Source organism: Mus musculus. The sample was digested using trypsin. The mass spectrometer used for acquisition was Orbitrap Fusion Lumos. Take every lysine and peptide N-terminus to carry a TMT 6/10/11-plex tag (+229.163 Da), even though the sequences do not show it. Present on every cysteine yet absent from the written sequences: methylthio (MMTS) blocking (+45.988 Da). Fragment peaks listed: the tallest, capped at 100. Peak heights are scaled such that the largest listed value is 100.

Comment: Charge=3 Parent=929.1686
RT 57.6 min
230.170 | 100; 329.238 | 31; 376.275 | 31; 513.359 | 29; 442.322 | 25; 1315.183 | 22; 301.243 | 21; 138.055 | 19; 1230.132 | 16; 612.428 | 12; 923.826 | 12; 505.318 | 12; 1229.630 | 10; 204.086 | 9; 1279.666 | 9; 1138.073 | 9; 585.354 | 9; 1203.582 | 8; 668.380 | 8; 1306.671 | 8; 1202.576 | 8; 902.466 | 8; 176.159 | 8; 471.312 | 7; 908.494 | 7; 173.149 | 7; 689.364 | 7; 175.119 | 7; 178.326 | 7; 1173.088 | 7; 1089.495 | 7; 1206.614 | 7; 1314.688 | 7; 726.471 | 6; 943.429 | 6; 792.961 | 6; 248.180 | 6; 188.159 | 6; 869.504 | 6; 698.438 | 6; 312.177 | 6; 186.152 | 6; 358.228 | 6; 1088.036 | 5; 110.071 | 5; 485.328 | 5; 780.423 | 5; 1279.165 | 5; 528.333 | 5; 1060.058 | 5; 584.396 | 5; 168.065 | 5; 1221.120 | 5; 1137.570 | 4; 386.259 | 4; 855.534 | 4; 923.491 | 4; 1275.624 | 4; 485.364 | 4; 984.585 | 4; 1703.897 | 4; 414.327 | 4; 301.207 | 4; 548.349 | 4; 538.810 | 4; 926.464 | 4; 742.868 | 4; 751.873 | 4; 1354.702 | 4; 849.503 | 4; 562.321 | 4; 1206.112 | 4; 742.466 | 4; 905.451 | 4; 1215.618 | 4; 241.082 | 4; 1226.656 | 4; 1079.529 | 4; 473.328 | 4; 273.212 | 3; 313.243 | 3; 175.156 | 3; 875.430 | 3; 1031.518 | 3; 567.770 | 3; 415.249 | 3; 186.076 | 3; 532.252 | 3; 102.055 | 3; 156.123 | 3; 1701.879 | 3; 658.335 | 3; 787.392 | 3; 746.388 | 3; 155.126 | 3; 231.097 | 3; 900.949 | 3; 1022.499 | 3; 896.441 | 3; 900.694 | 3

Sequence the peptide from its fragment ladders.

The neutral mass calculated from the precursor m/z 929.1686 and charge 3+ is 2784.484 Da.

The y series goes from the C-terminus, and its starting value is water plus a proton (19.018):
y1 376.275: +357.257 = K(+229.16)
y2 505.318: +129.043 = E
y3 668.380: +163.062 = Y
y5 926.464: +258.084 = a gap consistent with E + E
y6 1089.495: +163.031 = M(+31.99)
y7 1202.576: +113.081 = L/I
Remaining mass between the last y ion and MH+: 1582.92 = unidentified residues

Reading the b ions from the N-terminus, with a proton (1.007) as the start:
b1 329.238: +328.231 = V with the terminal +229.16
b2 442.322: +113.084 = L/I
b3 513.359: +71.037 = A
b4 612.428: +99.069 = V
b5 726.471: +114.043 = N
b 1226.656: +500.185 = unidentified residues

From b 1226.656, y 1202.576 and the neutral mass: 357.27 = K(+229.16)

What the steps support is VLAVN[500.185]KLM[Dioxidation][258.084]YEK; they leave the rest open. Any L could be I.

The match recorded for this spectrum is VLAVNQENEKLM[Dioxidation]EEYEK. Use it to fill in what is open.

- QENE: calculated 500.187, observed 500.185
- EE: calculated 258.085, observed 258.084
Peptide mass: 2784.482 Da (calculated).

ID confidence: 90%
Fragment annotation: immonium E at 102.055; tag ion at 230.170; a1 at 301.243; b1 at 329.238; y1 at 376.275; a2 at 414.327; b2 at 442.322; a3 at 485.364; y2 at 505.318; b3 at 513.359; b4 at 612.428; y3 at 668.380; b5 at 726.471; y8++ at 780.423; precursor-NH3+++ at 923.491; precursor-NH3+++ isotope at 923.826; y5 at 926.464; y6 at 1089.495; y7 at 1202.576; y7 isotope at 1203.582; b9 at 1226.656